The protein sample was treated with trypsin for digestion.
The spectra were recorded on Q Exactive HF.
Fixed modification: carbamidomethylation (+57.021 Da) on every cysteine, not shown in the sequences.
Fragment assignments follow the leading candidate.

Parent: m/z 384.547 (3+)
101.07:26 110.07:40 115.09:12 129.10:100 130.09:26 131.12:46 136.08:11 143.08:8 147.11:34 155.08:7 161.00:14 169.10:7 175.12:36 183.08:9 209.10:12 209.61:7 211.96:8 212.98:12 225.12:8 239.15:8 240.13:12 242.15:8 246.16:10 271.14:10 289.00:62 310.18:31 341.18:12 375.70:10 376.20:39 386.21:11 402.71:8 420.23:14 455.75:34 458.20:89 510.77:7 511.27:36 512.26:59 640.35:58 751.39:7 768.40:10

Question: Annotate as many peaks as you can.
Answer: 175.12 (y1 +R), 246.16 (y2 +A), 512.26 (y4 +EH), 640.35 (y5 +K), 768.40 (y6 +Q), 420.23 (y7²⁺ +A), 455.75 (y8²⁺ +A), 242.15 (b2 +LQ), 751.39 (y6-NH3), 375.70 (y6-H2O²⁺), 376.20 (y6-NH3²⁺), 510.77 (y9-H2O²⁺), 511.27 (y9-NH3²⁺), 225.12 (b2-NH3), 271.14 (int QAA), 101.07 (Imm-Q), 110.07 (Imm-H)

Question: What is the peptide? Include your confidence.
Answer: LQAAQKEHAR
Assignment confidence: 99%

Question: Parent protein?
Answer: Kinesin-like protein KIF21A (KIF21A, Q7Z4S6), residues 735 to 744; it is shared, with other genes numbering 1.

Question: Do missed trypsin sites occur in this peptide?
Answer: Yes, 1: after K6.